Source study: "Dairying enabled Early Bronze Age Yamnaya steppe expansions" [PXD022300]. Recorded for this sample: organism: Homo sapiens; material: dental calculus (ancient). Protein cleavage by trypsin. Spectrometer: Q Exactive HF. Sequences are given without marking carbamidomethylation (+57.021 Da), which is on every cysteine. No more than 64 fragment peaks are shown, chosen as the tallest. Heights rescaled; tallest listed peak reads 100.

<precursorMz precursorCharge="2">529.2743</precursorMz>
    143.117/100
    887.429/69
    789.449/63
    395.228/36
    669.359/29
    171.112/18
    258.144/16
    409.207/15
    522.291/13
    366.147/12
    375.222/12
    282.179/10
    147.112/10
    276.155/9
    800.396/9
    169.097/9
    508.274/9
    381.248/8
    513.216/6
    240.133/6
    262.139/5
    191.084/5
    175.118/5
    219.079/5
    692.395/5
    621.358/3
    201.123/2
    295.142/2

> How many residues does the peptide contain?
Number of residues: 9.

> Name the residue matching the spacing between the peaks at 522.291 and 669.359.
For a gap of 147.068, the match is phenylalanine (F), with residue mass 147.068.

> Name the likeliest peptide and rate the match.
GISMFFVEK
Certainty: almost certain, 99%
Not ruled out: n/a

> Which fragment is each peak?
147.112 [y1], 276.155 [y2], 375.222 [y3], 522.291 [y4], 669.359 [y5], 800.396 [y6], 887.429 [y7], 171.112 [b2], 258.144 [b3], 240.133 [b3-H2O], 143.117 [a2], 191.084 [internal SM-CO], 201.123 [internal IS], 219.079 [internal SM], 295.142 [internal FF], 366.147 [internal SMF], 513.216 [internal SMFF]

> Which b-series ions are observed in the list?
b2 and b3.

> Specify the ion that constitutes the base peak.
What appears at m/z 143.117 is a2, namely the first 2 residues (GI), charge 1+, minus CO.